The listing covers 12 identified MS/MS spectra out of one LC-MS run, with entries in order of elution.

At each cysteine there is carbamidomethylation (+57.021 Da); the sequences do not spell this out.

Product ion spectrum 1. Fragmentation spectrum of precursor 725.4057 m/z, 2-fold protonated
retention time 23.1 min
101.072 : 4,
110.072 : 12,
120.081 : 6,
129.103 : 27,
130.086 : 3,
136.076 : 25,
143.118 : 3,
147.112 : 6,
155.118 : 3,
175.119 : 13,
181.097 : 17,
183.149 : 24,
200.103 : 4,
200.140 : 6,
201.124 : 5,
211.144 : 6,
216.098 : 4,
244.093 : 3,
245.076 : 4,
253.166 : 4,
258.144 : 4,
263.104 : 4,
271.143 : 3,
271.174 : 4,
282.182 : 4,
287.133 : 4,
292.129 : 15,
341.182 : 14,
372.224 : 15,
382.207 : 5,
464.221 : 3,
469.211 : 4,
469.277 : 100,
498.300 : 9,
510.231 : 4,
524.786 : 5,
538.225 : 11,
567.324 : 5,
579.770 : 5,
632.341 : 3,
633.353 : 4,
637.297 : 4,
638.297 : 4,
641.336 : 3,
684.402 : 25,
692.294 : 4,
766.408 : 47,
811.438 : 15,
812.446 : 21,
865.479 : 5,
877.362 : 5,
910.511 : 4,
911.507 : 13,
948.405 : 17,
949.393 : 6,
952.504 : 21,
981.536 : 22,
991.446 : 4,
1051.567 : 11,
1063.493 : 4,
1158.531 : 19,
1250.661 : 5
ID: KAAQVSVPAEPPQK
Certainty: 0.99
Modified residues: none
Theoretical neutral mass: 1448.7987 Da
Bond coverage: 9 of 13
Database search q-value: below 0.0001
Protein's organism: Myxococcus xanthus
Explained peaks: 101.072: imm. Q | 129.103: y1-H2O | 130.086: y1-NH3 | 147.112: y1 | 200.103: internal AQ | 200.140: b2 | 253.166: b3-H2O | 258.144: y2-NH3 | 271.174: b3 | 372.224: y3 | 382.207: b4-NH3 | 469.277: y4 | 498.300: b5 | 567.324: b6-H2O | 684.402: b7 | 766.408: y7 | 865.479: y8 | 952.504: y9 | 981.536: b10 | 1051.567: y10 | 1250.661: y12

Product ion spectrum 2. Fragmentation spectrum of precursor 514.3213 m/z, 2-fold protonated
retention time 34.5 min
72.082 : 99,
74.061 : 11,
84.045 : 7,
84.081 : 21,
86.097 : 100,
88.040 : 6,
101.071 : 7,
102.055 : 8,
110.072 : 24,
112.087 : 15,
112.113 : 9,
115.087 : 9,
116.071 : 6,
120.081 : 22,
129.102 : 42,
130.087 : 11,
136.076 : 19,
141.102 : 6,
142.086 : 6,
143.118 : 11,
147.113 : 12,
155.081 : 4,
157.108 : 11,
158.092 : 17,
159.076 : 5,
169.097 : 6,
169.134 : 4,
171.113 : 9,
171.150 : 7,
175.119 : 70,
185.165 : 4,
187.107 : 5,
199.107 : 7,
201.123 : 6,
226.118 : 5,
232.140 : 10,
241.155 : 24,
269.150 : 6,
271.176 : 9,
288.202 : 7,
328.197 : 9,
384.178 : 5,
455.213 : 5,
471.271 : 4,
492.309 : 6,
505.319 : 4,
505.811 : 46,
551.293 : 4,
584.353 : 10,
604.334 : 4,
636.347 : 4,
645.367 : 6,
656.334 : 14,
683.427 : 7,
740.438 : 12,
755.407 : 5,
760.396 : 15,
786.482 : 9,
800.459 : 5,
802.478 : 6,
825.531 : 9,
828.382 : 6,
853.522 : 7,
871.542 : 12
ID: RGTGVLVGLR
Certainty: 0.99
Modified residues: none
Theoretical neutral mass: 1026.6298 Da
Bond coverage: 6 of 9
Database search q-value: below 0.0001
Protein's organism: Myxococcus xanthus
Explained peaks: 72.082: imm. V | 74.061: imm. T | 86.097: imm. L/I | 112.087: imm. R-NH3 | 143.118: internal GL-CO | 157.108: y1-H2O | 158.092: y1-NH3 | 159.076: internal GT | 171.113: internal GL | 175.119: y1 | 271.176: y2-NH3 | 288.202: y2 | 328.197: y3-NH3 | 471.271: b5 | 505.319: parent-H2O++ | 505.811: parent-NH3++ | 584.353: b6 | 683.427: b7 | 740.438: b8 | 825.531: a9 | 853.522: b9 | 871.542: y9

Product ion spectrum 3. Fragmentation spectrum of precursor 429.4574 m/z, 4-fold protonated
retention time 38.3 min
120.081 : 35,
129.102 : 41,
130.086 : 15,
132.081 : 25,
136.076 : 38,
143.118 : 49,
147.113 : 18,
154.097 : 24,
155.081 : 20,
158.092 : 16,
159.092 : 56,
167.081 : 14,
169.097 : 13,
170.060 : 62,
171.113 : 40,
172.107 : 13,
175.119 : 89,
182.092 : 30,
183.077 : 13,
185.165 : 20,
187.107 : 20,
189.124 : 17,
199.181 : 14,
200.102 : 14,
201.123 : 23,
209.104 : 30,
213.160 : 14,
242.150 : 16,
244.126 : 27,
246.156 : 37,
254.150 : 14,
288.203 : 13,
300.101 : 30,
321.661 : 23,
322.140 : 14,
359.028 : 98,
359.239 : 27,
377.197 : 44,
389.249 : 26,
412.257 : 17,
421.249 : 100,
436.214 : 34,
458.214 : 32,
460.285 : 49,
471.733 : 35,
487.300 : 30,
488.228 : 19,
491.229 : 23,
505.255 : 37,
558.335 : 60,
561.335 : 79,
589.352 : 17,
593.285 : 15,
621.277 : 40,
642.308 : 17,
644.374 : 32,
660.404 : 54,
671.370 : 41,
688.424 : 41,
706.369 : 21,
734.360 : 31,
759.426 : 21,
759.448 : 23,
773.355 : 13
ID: WRDYIHAMHQMAR
Certainty: 0.99
Modified residues: none
Theoretical neutral mass: 1713.7980 Da
Bond coverage: 10 of 12
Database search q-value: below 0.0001
Protein's organism: Myxococcus xanthus
Explained peaks: 136.076: imm. Y | 158.092: y1-NH3 | 159.092: imm. W | 175.119: y1 | 246.156: y2 | 321.661: y5++ | 377.197: y3 | 436.214: b6++ | 458.214: b3 | 471.733: b7++ | 488.228: y4-NH3 | 491.229: y8++ | 505.255: y4 | 593.285: a4 | 621.277: b4 | 642.308: y5 | 706.369: a5 | 734.360: b5 | 773.355: y6

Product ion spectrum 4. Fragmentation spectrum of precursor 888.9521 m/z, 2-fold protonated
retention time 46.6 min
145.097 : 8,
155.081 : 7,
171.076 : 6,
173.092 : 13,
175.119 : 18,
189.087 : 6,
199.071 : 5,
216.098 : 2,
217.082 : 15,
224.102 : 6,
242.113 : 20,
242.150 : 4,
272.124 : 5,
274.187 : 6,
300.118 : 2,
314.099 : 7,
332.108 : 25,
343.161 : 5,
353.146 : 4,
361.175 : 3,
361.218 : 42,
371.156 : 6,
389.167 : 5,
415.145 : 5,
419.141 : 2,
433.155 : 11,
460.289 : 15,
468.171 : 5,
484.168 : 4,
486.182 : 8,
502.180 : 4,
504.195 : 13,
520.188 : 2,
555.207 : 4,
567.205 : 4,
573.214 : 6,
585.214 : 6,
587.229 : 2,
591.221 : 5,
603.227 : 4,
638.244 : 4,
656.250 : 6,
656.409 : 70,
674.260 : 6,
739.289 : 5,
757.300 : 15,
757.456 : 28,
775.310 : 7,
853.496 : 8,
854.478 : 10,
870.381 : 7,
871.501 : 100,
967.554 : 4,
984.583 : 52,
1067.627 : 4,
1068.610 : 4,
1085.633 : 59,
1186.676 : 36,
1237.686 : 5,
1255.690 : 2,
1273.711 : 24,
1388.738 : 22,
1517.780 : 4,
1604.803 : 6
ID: ATSEDSTTINTPVVSVR
Certainty: 0.99
Modified residues: none
Theoretical neutral mass: 1775.8901 Da
Bond coverage: 14 of 16
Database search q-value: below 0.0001
Protein's organism: Myxococcus xanthus
Explained peaks: 145.097: a2 | 155.081: b2-H2O | 171.076: internal TS-H2O | 173.092: b2 | 175.119: y1 | 189.087: internal TS | 199.071: internal SE-H2O | 216.098: internal NT | 217.082: internal SE | 242.113: b3-H2O | 274.187: y2 | 314.099: internal SED-H2O | 332.108: internal SED | 361.218: y3 | 371.156: b4-H2O | 389.167: b4 | 419.141: internal SEDS | 433.155: internal TSED | 460.289: y4 | 486.182: b5-H2O | 504.195: b5 | 573.214: b6-H2O | 591.221: b6 | 656.409: y6 | 674.260: b7-H2O | 757.456: y7 | 775.310: b8-H2O | 853.496: y8-H2O | 854.478: y8-NH3 | 871.501: y8 | 967.554: y9-NH3 | 984.583: y9 | 1067.627: y10-H2O | 1068.610: y10-NH3 | 1085.633: y10 | 1186.676: y11 | 1255.690: y12-H2O | 1273.711: y12 | 1388.738: y13 | 1517.780: y14 | 1604.803: y15

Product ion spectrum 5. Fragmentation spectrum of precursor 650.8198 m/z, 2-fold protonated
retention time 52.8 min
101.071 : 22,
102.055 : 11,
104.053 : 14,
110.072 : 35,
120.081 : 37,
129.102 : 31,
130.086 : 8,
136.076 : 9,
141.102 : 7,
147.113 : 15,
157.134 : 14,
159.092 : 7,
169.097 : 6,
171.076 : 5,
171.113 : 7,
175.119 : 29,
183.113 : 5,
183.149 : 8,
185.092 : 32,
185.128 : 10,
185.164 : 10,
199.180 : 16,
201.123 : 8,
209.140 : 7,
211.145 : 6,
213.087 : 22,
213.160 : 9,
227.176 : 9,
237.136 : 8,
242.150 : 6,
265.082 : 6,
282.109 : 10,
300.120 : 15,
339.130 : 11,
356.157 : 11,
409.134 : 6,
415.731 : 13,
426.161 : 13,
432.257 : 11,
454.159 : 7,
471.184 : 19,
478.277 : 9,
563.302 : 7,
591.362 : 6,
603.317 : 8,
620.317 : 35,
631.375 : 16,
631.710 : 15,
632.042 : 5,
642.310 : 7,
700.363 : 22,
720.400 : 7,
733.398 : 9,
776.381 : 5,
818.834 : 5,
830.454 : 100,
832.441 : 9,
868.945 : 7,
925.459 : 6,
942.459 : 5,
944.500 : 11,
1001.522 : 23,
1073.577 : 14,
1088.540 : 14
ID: DPSGNPLGMSGLR
Certainty: 0.99
Modified residues: none
Theoretical neutral mass: 1299.6241 Da
Bond coverage: 9 of 12
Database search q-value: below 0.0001
Protein's organism: Myxococcus xanthus
Explained peaks: 104.053: imm. M | 171.113: internal LG | 175.119: y1 | 183.149: internal PL-CO | 185.092: a2 | 211.145: internal PL | 213.087: b2 | 282.109: b3-H2O | 300.120: b3 | 339.130: b4-H2O | 356.157: internal PSGN | 415.731: y8++ | 432.257: y4 | 454.159: b5-NH3 | 471.184: b5 | 563.302: y5 | 620.317: y6 | 642.310: parent-NH3++ | 733.398: y7 | 830.454: y8 | 944.500: y9 | 1001.522: y10

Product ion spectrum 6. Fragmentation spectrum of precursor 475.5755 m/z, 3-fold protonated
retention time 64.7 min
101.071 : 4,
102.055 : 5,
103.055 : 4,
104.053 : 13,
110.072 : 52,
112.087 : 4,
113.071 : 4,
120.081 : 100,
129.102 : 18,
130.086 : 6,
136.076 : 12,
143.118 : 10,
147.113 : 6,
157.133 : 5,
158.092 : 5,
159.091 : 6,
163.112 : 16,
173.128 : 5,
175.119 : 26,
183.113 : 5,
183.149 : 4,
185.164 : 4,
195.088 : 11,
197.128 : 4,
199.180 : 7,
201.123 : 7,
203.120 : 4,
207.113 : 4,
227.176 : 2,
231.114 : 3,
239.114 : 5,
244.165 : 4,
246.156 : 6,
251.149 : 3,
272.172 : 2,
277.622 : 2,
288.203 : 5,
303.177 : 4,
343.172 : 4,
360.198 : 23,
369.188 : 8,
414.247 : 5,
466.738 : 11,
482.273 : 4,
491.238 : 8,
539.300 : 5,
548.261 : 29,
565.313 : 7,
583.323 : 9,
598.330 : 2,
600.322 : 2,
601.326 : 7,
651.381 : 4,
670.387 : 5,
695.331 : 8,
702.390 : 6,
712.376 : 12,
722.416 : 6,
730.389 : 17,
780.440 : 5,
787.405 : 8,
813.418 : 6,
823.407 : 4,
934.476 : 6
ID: RPDLTFFGMGGAR
Certainty: 0.99
Modified residues: none
Theoretical neutral mass: 1423.7031 Da
Bond coverage: 10 of 12
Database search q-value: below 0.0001
Protein's organism: Myxococcus xanthus
Explained peaks: 104.053: imm. M | 112.087: imm. R-NH3 | 120.081: imm. F | 158.092: y1-NH3 | 175.119: y1 | 246.156: y2 | 303.177: y3 | 343.172: y4-NH3 | 360.198: y4 | 369.188: b3 | 482.273: b4 | 491.238: y5 | 548.261: y6 | 565.313: b5-H2O | 583.323: b5 | 695.331: y7 | 702.390: a6 | 712.376: b6-H2O | 730.389: b6 | 934.476: b8

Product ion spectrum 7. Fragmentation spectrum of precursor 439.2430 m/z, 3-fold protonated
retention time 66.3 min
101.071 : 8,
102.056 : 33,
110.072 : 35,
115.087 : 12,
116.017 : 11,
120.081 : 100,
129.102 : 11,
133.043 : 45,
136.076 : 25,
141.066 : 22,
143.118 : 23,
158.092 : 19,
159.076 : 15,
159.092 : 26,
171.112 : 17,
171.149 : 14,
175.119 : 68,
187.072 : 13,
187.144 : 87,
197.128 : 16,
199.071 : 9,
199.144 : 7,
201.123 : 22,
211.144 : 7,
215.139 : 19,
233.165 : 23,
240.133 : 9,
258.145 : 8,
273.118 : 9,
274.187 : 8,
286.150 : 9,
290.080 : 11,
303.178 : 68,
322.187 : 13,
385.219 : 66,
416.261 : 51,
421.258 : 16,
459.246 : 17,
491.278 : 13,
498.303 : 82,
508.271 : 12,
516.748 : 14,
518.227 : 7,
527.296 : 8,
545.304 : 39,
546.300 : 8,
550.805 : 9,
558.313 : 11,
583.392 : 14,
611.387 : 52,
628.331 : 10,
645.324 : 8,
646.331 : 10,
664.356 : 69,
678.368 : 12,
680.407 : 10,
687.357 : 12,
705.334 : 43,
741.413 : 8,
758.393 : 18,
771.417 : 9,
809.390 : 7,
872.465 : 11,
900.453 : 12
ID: RLDLLCELGAR
Certainty: 0.99
Modified residues: only the fixed ones
Theoretical neutral mass: 1314.7078 Da
Bond coverage: 7 of 10
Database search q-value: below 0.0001
Protein's organism: Myxococcus xanthus
Explained peaks: 102.056: imm. E | 133.043: imm. C(cam) | 158.092: y1-NH3 | 175.119: y1 | 286.150: y3-NH3 | 303.178: y3 | 385.219: b3 | 416.261: y4 | 498.303: b4 | 527.296: y5-H2O | 545.304: y5 | 583.392: a5 | 611.387: b5 | 705.334: y6 | 771.417: b6 | 872.465: a7 | 900.453: b7

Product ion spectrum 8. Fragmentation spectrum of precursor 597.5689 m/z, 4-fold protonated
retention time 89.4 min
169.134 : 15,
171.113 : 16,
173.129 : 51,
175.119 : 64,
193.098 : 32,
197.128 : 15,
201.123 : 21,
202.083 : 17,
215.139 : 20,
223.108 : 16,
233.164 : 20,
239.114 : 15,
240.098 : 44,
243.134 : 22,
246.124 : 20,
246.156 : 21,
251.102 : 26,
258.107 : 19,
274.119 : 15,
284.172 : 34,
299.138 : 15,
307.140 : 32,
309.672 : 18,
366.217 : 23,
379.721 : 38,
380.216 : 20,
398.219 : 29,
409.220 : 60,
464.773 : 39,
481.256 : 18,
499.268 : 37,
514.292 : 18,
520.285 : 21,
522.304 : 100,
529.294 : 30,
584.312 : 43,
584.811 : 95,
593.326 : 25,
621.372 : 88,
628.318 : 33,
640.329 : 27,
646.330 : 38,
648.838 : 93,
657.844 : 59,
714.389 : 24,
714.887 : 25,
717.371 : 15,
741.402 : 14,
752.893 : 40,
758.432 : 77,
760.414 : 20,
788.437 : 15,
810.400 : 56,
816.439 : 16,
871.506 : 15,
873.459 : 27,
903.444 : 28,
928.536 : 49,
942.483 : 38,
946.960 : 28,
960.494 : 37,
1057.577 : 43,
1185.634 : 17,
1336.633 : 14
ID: FLHTFLGGSLEQEGLHVLYAR
Certainty: 0.99
Modified residues: none
Theoretical neutral mass: 2386.2434 Da
Bond coverage: 18 of 20
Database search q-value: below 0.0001
Protein's organism: Myxococcus xanthus
Explained peaks: 171.113: internal LG | 173.129: internal SL-CO | 175.119: y1 | 201.123: internal SL | 202.083: internal GGS | 215.139: internal LE-CO | 233.164: a2 | 239.114: internal HT | 240.098: internal EQ-H2O | 243.134: internal LE | 246.156: y2 | 258.107: internal EQ | 379.721: y6++ | 380.216: b6++ | 398.219: b3 | 409.220: y3 | 464.773: y8++ | 481.256: b4-H2O | 499.268: b4 | 520.285: y9-H2O++ | 522.304: y4 | 529.294: y9++ | 584.312: y10-H2O++ | 584.811: y10-NH3++ | 593.326: y10++ | 621.372: y5 | 628.318: b5-H2O | 646.330: b5 | 648.838: y11-H2O++ | 657.844: y11++ | 714.389: y12++ | 714.887: y12++ M+1 | 741.402: b6-H2O | 758.432: y6 | 816.439: b7 | 871.506: y7 | 873.459: b8 | 928.536: y8 | 942.483: b9-H2O | 960.494: b9 | 1057.577: y9 | 1185.634: y10

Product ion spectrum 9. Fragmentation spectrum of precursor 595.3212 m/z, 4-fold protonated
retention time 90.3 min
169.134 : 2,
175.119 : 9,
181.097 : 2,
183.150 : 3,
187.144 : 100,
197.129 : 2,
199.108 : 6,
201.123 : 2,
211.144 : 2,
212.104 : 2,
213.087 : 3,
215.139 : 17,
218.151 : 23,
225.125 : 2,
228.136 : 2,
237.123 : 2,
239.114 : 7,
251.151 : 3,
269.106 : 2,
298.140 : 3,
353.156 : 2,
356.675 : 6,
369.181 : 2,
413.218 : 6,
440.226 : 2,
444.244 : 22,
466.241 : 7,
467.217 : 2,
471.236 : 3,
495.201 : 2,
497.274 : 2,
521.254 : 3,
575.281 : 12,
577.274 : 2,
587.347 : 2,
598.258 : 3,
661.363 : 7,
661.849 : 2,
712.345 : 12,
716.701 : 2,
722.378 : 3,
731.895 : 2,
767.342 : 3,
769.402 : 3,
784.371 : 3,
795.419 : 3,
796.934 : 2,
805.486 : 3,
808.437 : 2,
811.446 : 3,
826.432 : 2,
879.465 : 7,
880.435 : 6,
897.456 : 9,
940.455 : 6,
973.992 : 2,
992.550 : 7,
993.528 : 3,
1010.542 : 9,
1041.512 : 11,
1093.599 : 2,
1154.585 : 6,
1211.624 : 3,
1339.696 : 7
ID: TLQTWRPDLILTDIHMPEAK
Certainty: 0.99
Modified residues: none
Theoretical neutral mass: 2377.2464 Da
Bond coverage: 9 of 19
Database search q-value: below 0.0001
Protein's organism: Myxococcus xanthus
Explained peaks: 187.144: a2 | 197.129: b2-H2O | 201.123: y2-NH3 | 213.087: internal PD | 215.139: b2 | 218.151: y2 | 251.151: internal IH | 269.106: internal HM | 298.140: internal PEA | 356.675: y6++ | 413.218: y7++ | 444.244: b4 | 495.201: internal HMPE | 521.254: y9++ | 575.281: y5 | 712.345: y6 | 769.402: b6-NH3 | 940.455: y8 | 1041.512: y9 | 1154.585: y10

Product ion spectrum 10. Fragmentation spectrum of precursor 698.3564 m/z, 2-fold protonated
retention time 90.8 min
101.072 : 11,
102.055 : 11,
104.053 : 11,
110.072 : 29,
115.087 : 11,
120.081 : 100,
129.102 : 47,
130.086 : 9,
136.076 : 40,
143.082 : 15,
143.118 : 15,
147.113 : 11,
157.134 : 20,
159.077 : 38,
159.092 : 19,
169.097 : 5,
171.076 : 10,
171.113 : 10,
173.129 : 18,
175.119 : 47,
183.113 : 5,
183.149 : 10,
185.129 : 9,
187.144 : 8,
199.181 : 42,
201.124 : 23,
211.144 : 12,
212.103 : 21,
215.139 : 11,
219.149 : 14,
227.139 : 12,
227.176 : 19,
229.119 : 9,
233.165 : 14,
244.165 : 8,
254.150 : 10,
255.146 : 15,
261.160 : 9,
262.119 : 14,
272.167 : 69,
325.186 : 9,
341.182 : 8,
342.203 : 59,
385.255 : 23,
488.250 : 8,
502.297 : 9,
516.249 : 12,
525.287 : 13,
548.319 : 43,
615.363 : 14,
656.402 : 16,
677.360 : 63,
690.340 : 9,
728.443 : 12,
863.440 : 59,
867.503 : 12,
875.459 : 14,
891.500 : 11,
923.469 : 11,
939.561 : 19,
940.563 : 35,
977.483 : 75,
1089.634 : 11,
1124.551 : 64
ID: TGLFNWEYLPR
Certainty: 0.99
Modified residues: none
Theoretical neutral mass: 1394.6983 Da
Bond coverage: 7 of 10
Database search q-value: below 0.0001
Protein's organism: Myxococcus xanthus
Explained peaks: 102.055: imm. E | 120.081: imm. F | 136.076: imm. Y | 143.118: internal GL-CO | 159.077: b2 | 159.092: imm. W | 171.113: internal GL | 175.119: y1 | 183.149: internal LP-CO | 211.144: internal LP | 233.165: internal LF-CO | 244.165: a3 | 254.150: b3-H2O | 255.146: y2-NH3 | 261.160: internal LF | 262.119: internal FN | 385.255: y3 | 516.249: b5-NH3 | 548.319: y4 | 677.360: y5 | 863.440: y6 | 977.483: y7

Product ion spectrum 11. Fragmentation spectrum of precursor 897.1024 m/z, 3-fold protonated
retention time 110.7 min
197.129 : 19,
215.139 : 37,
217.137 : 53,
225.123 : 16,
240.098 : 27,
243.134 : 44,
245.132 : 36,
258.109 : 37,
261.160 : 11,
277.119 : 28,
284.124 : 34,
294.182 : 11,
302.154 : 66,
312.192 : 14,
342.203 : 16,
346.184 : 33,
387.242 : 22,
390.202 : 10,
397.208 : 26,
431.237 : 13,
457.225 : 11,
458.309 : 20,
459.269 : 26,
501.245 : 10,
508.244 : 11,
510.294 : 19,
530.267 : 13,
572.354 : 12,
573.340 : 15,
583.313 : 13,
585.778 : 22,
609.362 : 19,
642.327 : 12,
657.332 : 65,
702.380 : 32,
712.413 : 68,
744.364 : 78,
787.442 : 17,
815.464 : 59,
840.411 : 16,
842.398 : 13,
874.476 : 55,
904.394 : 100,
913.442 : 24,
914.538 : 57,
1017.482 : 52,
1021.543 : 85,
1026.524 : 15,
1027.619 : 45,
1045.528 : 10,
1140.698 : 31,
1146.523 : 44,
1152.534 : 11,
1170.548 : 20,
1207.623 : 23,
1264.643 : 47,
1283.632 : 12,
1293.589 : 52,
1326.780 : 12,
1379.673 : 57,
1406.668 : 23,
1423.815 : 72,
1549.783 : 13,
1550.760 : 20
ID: EQPLTAAEMQALLFEICSPEQQR
Certainty: 0.99
Modified residues: only the fixed ones
Theoretical neutral mass: 2688.2887 Da
Bond coverage: 11 of 22
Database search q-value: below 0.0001
Protein's organism: Myxococcus xanthus
Explained peaks: 240.098: b2-H2O | 258.109: b2 | 294.182: internal PLT-H2O | 312.192: internal PLT | 390.202: internal LFE | 431.237: y3 | 583.313: internal PLTAAE | 657.332: y5 | 744.364: y6 | 840.411: b8 | 904.394: y7 | 1017.482: y8 | 1146.523: y9 | 1152.534: b11-H2O | 1170.548: b11 | 1283.632: b12 | 1293.589: y10 | 1406.668: y11
Probably mixed in: MLGLDGWFSTNILGNR, charge 2, m/z 897.45; its peaks: 245.132: b2 | 302.154: b3 | 346.184: y3 | 459.269: y4 | 530.267: b5 | 572.354: y5 | 787.442: y7 | 874.476: y8 | 1021.543: y9 | 1207.623: y10 | 1264.643: y11 | 1379.673: y12 | 1549.783: y14

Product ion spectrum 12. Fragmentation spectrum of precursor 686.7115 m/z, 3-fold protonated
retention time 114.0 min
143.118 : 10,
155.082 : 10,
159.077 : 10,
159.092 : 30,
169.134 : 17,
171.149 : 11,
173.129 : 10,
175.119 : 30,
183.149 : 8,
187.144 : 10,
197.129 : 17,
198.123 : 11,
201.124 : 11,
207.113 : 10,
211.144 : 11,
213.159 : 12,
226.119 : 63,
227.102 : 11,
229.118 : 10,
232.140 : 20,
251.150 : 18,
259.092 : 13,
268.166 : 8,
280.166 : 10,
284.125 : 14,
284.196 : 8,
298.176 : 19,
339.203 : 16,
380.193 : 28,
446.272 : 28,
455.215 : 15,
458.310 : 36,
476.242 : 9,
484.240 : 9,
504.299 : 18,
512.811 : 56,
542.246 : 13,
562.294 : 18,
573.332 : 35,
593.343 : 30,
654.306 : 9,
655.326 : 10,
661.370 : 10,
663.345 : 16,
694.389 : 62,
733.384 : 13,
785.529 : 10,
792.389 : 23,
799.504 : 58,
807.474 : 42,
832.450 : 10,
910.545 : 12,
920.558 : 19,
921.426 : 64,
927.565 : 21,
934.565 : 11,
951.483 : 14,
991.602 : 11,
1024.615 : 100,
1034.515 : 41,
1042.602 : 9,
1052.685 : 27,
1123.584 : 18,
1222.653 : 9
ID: LHEPSVEELPQLLDALVR
Certainty: 0.99
Modified residues: none
Theoretical neutral mass: 2057.1157 Da
Bond coverage: 11 of 17
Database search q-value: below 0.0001
Protein's organism: Myxococcus xanthus
Explained peaks: 175.119: y1 | 183.149: internal LP-CO | 198.123: internal PQ-CO | 201.124: internal VE-CO | 211.144: internal LP | 213.159: internal LV | 226.119: internal PQ | 227.102: internal EP | 229.118: internal VE | 251.150: b2 | 259.092: internal EE | 284.196: internal ALV | 339.203: internal LPQ | 380.193: b3 | 458.310: y4 | 504.299: y9-NH3++ | 512.811: y9++ | 542.246: internal PSVEE | 573.332: y5 | 655.326: internal PSVEEL | 663.345: b6 | 792.389: b7 | 799.504: y7 | 921.426: b8 | 927.565: y8 | 1024.615: y9 | 1034.515: b9

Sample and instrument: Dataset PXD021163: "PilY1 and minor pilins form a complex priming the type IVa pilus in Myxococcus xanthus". Organism of origin: Myxococcus xanthus DK 1622. Conditions of this sample: strain: DK1622 derivative. Digest: trypsin. The instrument used was Q Exactive.